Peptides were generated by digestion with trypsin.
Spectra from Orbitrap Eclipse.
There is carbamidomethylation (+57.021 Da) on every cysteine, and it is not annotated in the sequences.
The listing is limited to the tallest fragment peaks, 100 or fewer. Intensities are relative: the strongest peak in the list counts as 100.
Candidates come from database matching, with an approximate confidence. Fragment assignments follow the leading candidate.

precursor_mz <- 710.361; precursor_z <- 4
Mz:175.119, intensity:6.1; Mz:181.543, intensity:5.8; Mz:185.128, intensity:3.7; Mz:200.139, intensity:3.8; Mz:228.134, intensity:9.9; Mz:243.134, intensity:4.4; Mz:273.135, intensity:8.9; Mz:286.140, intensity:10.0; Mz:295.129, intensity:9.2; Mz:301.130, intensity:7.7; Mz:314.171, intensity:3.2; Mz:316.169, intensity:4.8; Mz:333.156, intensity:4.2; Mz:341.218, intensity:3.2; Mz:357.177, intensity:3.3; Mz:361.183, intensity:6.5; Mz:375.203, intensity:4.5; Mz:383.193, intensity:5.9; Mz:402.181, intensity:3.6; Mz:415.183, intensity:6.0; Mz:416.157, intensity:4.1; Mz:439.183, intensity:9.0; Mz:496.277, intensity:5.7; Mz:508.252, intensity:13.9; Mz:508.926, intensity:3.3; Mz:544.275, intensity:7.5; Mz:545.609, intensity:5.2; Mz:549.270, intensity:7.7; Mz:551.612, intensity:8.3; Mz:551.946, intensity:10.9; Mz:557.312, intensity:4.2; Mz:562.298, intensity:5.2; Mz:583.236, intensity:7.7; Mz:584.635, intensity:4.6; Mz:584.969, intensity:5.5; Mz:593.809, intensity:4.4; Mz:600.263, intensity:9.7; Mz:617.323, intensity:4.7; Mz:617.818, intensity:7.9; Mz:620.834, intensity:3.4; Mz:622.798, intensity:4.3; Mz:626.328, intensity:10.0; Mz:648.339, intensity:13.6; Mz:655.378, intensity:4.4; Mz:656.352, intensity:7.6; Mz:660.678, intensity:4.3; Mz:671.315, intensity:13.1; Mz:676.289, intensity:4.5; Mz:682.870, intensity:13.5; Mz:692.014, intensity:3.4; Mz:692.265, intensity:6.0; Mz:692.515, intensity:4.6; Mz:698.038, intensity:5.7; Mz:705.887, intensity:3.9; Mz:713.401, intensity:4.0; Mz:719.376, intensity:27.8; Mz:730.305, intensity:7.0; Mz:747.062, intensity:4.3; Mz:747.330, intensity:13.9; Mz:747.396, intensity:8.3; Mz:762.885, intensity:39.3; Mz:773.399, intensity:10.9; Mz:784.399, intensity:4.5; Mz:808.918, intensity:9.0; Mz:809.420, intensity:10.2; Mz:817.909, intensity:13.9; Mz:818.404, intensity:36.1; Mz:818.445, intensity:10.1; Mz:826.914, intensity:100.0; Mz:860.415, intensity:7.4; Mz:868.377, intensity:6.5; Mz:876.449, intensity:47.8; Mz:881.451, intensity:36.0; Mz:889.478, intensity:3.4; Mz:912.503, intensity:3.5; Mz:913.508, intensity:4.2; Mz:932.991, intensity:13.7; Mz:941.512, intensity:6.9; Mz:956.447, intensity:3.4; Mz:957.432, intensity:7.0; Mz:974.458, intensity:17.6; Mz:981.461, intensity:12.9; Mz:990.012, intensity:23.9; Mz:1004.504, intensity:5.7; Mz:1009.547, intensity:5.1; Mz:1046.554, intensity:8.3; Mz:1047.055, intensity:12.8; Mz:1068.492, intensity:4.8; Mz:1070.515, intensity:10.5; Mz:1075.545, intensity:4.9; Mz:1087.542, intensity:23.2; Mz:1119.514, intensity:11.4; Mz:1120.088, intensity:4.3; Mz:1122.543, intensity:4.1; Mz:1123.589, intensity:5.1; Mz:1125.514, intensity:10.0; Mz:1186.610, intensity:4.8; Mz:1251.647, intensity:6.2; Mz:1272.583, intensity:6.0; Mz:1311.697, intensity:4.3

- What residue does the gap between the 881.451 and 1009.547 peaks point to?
  The observed gap, 128.096, agrees with the residue mass of lysine (K), 128.095.

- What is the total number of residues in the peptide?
  It has 24 residues.

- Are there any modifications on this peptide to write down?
  The answer is no.

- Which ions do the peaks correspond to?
  - y1, 175.12
- int(LN-CO), 200.14
- int(LN), 228.13
- int(LE), 243.13
- b3, 286.14
- int(NAF), 333.16
- int(LNL), 341.22
- int(LEN), 357.18
- y3, 361.18
- y9 3+, 375.20
- int(QCI), 402.18
- b4, 415.18
- y8-H2O 2+, 496.28
- y4, 508.25
- y12 3+, 508.93
- y13 3+, 551.61
- y13 3+ iso1, 551.95
- y9 2+, 562.30
- b6-NH3, 583.24
- y14 3+, 584.64
- y14 3+ iso1, 584.97
- b6, 600.26
- y10-H2O 2+, 617.32
- y10-NH3 2+, 617.82
- y10 2+, 626.33
- y5, 671.32
- y11 2+, 682.87
- y17 3+, 698.04
- b7-NH3, 730.31
- y18 3+, 747.06
- b7, 747.33
- y18 3+ iso1, 747.40
- y12 2+, 762.89
- y6, 784.40
- y13-H2O 2+, 817.91
- y13-NH3 2+, 818.40
- y13 2+, 826.91
- b8, 860.42
- y14 2+, 876.45
- y7, 881.45
- y15 2+, 932.99
- b9-H2O, 956.45
- b9-NH3, 957.43
- b9, 974.46
- y16 2+, 990.01
- y8, 1009.55
- y17 2+, 1046.55
- y17 2+ iso1, 1047.06
- b10-NH3, 1070.52
- b10, 1087.54
- y18 2+, 1120.09
- y9, 1123.59
- b11, 1186.61
- y10, 1251.65

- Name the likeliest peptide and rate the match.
  GDLENAFLNLVQCIQNKPLYFADR (confidence 0.99)

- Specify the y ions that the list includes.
  y1, y3, y4, y5, y6, y7, y8, y9, y10, y11, y12, y13, y14, y15, y16, y17 and y18.